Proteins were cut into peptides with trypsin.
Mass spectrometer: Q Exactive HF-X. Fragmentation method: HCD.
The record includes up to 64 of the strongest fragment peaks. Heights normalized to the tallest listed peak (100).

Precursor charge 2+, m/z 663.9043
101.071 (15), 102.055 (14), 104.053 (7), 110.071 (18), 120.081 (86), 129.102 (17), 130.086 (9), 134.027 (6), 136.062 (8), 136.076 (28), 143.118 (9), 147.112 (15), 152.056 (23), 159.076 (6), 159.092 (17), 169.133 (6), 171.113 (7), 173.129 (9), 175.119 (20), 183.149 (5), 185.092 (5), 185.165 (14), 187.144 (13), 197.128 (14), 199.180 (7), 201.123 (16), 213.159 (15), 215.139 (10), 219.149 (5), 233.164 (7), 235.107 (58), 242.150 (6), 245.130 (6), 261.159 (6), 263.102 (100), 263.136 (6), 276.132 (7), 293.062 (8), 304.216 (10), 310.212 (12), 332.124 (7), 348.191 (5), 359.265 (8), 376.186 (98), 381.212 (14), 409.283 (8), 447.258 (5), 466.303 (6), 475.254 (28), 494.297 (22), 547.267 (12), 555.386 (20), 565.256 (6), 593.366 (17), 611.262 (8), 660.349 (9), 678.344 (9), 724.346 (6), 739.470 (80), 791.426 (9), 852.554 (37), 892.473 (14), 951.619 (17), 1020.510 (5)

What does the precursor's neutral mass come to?
Evaluating 2 × (m/z − 1.00728) gives 1325.794 Da.

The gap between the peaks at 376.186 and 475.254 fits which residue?
Taking the difference yields 99.068, in agreement with valine (V), residue mass 99.068.

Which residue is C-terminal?
It is lysine (K).

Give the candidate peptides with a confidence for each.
{"DFLVIPSPVLVK": 0.99}

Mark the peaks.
{"120.081": "Imm-F", "129.102": "y1-H2O", "130.086": "y1-NH3", "147.112": "y1", "169.133": "int PV-CO", "185.092": "int PS", "185.165": "int LV-CO", "197.128": "int PV", "213.159": "int LV", "233.164": "int FL-CO", "235.107": "a2", "261.159": "int FL", "263.102": "b2", "310.212": "int VIP", "348.191": "a3", "359.265": "y3", "376.186": "b3", "381.212": "int PSPV", "409.283": "int PVLV", "447.258": "a4", "475.254": "b4", "494.297": "int PSPVL", "555.386": "y5", "593.366": "int PSPVLV", "739.470": "y7", "852.554": "y8", "951.619": "y9"}

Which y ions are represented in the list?
y1, y3, y5, y7, y8 and y9.

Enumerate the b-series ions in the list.
b2, b3 and b4.

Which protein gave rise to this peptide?
Phosphatidylinositol 4-kinase alpha (Pi4ka, E9Q3L2, Mus musculus), residues 512 to 523 (not unique: other genes encoding it, 1).

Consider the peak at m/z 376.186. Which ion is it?
The signal at m/z 376.186 corresponds to b3, namely the first 3 residues (DFL), charge 1+.